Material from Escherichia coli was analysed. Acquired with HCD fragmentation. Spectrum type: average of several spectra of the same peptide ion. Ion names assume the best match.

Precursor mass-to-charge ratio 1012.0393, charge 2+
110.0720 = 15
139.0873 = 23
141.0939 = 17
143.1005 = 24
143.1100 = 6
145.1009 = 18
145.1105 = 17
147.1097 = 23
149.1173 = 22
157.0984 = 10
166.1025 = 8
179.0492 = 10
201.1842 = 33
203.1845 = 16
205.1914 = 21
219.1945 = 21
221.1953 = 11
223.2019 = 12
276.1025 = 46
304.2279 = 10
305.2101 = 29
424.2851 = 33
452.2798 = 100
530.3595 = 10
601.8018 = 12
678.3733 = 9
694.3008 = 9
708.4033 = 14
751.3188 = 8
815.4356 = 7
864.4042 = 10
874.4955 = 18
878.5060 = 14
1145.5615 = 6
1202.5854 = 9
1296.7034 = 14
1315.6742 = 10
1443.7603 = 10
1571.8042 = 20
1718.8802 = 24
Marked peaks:
179.0492,y1 +C[Carbamidomethyl]
276.1025,y2 +P
708.4033,y3 +K[iTRAQ8plex]
878.5060,y5 +GI
1571.8042,y11
452.2798,b1 +[iTRAQ8plex]-F
678.3733,b3 +PE
815.4356,b4 +H
1145.5615,b7 +C[Carbamidomethyl]GI
1202.5854,b8 +G
601.8018,b8²⁺
1315.6742,b9 +I
874.4955,b10²⁺ +K[iTRAQ8plex]
424.2851,a1
530.3595,int K[iTRAQ8plex]P
694.3008,int PEHC[Carbamidomethyl]GI
110.0720,imm(H)
305.2101,cleaved tag
Sequence: [iTRAQ8plex]-FPEHC[Carbamidomethyl]GIGIK[iTRAQ8plex]PC[Carbamidomethyl] (0.99)
Explained intensity: 51%
Bond coverage: 8 of 11
Residues whose order the peaks leave open: P2-E3, C5-I7